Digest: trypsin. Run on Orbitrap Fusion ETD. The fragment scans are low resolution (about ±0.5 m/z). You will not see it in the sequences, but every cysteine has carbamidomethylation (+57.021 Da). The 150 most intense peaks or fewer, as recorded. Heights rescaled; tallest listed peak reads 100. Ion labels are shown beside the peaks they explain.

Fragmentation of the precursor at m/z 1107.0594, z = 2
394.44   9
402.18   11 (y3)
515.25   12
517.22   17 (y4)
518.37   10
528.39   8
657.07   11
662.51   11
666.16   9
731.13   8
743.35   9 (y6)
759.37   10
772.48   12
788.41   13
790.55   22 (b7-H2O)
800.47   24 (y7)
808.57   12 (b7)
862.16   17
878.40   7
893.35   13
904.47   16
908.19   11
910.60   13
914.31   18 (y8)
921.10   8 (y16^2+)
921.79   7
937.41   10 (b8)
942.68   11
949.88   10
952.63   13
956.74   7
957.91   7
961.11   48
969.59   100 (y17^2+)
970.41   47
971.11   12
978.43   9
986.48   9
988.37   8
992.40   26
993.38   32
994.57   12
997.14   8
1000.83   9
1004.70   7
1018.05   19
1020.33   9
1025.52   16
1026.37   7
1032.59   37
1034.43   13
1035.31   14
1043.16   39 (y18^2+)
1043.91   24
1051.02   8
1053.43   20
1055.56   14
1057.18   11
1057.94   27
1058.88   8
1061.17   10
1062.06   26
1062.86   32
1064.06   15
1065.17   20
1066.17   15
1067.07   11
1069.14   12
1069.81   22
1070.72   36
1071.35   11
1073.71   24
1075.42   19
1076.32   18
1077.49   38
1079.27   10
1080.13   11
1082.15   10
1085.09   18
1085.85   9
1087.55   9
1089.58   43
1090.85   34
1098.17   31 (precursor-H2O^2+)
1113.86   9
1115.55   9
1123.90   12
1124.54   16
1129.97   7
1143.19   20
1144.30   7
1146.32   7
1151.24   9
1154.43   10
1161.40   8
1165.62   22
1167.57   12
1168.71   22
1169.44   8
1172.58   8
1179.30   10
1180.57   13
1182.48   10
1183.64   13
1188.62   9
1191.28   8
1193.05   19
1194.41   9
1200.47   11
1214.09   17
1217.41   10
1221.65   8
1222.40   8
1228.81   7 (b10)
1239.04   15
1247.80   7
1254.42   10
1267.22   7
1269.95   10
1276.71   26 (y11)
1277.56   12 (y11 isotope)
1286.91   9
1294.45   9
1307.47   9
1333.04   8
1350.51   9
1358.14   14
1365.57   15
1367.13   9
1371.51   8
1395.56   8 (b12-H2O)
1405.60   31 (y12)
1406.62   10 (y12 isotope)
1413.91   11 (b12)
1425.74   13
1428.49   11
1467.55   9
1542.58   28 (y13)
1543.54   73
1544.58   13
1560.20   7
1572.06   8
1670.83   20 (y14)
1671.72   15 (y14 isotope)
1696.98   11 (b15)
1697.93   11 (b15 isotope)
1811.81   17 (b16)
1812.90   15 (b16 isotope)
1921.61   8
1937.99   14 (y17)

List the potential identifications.
KFPGIKHEYQANGPEDLNR
Match confidence: firm, 99%

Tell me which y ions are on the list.
y3, y4, y6, y7, y8, y11, y12, y13, y14, y16, y17 and y18.

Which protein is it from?
Destrin (Dstn, Q9R0P5), residues 127 to 145.